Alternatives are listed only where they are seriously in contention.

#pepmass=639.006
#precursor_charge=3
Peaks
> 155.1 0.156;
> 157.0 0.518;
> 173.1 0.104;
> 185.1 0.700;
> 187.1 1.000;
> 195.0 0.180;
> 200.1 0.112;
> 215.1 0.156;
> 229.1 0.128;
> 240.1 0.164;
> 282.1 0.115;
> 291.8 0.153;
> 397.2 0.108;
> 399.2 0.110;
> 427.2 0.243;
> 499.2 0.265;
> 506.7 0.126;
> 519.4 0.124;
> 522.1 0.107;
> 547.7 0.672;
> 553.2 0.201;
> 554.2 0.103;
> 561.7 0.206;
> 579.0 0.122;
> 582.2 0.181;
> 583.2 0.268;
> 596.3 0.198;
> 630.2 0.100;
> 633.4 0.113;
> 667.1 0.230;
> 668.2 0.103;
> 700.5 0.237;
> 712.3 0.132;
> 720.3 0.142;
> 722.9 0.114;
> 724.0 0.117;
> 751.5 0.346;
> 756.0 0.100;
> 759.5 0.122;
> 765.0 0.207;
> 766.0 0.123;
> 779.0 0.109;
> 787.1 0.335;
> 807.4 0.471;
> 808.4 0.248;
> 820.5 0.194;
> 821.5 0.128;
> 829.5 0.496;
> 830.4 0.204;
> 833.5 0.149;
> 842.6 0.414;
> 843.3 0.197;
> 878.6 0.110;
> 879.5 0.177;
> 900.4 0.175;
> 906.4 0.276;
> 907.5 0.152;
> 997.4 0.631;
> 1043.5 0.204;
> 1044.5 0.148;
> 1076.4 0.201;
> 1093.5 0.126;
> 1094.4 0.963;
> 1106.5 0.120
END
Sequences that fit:
1. TLQAGLSSNHVSHGEVLR[Label:13C(6)15N(4)] - 99%
Modified residues: a heavy SILAC label on R18; Matched intensity: 32%; Bond coverage: 11 of 17; Taxon: Homo sapiens; Neutral mass: 1913.996 Da
Marked peaks: 185.1 -> y1, 187.1 -> a2, 215.1 -> b2, 397.2 -> y3, 583.2 -> y5, 667.1 -> b13^2+, 720.3 -> y6, 722.9 -> y13^2+, 751.5 -> y14^2+, 787.1 -> y15^2+, 807.4 -> y7, 808.4 -> y7 13C, 906.4 -> y8, 1043.5 -> y9, 1044.5 -> y9 13C

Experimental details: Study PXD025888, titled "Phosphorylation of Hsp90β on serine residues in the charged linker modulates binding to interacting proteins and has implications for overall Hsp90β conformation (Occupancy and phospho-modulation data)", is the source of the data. The sample is from Homo sapiens. Mass spectrometer: Orbitrap Fusion. Fragment tolerance: 0.5 m/z.